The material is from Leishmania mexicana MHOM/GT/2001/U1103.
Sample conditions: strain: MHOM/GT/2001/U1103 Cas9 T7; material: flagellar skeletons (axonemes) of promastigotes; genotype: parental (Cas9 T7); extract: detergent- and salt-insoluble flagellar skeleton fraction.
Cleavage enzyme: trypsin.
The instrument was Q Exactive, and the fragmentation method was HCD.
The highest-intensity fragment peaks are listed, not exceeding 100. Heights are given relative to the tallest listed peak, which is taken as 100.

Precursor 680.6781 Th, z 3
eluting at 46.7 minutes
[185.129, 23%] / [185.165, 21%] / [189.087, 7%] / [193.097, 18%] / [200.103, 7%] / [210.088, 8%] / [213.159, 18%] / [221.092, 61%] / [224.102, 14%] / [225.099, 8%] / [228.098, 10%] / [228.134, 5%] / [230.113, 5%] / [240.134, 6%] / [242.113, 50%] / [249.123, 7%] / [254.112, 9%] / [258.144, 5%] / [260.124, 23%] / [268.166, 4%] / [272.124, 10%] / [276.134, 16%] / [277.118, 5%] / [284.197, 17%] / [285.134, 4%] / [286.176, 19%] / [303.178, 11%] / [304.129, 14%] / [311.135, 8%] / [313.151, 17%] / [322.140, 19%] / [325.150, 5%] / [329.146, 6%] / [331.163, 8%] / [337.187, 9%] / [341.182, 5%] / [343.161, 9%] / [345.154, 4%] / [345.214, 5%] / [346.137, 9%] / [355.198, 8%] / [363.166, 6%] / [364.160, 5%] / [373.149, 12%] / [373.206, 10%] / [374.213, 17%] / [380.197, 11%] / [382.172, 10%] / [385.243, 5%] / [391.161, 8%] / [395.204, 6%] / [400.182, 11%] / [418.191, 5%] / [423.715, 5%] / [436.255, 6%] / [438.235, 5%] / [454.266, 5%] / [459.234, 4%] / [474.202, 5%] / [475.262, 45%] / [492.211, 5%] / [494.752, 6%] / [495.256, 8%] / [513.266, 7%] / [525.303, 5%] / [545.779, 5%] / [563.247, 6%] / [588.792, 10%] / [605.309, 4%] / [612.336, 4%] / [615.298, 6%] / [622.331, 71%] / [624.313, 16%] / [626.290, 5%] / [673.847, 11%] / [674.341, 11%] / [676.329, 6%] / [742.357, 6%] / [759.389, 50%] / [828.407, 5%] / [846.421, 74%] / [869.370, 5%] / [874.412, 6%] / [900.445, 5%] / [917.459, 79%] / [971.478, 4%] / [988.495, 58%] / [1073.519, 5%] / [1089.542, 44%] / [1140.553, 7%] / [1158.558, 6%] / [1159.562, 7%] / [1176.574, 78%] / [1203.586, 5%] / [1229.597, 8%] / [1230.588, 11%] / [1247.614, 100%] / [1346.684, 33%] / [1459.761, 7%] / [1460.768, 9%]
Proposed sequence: YGTSTALVASTAASHFTAGAR
Reliability: confident
Monoisotopic mass: 2039.0072 Da
Error: +2.6 ppm
Explained intensity: 79%
Bond coverage: 15 of 20
Protein: Tetratricopeptide repeat protein 29 (LMXM_25_1920, E9AXS4)
Protein positions: 51-71
Precursor neutral mass: 2039.012 Da
Order taken from the database: Y1-G2, S4-A6, G19-R21
Annotated peaks:
1247.61,y13
917.46,y9
1176.57,y12
846.42,y8
622.33,y6
221.09,b2
988.50,y10
242.11,int(STA-H2O)
759.39,y7
475.26,y5
1089.54,y11
1346.68,y14
260.12,int(STA)
185.13,int(AL)
185.17,int(LV-CO)
286.18,int(TAL)
322.14,b3
193.10,a2
213.16,int(LV)
374.21,y4
284.20,int(ALV)
624.31,y13²⁺
304.13,b3-H2O
303.18,y3
380.20,y7²⁺
1230.59,y13-NH3
673.85,y14²⁺
588.79,y12²⁺
373.21,int(STAL)
1460.77,y15 M+1
331.16,int(ASTA)
391.16,b4-H2O
225.10,int(SH)
1229.60,y13-H2O
189.09,int(TS)
1459.76,y15
1159.56,y12-H2O M+1
249.12,int(FT)
200.10,int(AGA)
742.36,y7-NH3
563.25,b6-H2O
240.13,int(VAS-H2O)
676.33,b7-H2O
494.75,y10²⁺
1158.56,y12-H2O
828.41,y8-H2O
230.11,int(AAS)
492.21,b5-H2O
258.14,int(VAS)
385.24,int(TALV)
423.72,y8²⁺
459.23,y9²⁺
605.31,y6-NH3
971.48,y10-NH3
285.13,int(HF)
268.17,int(TAL-H2O)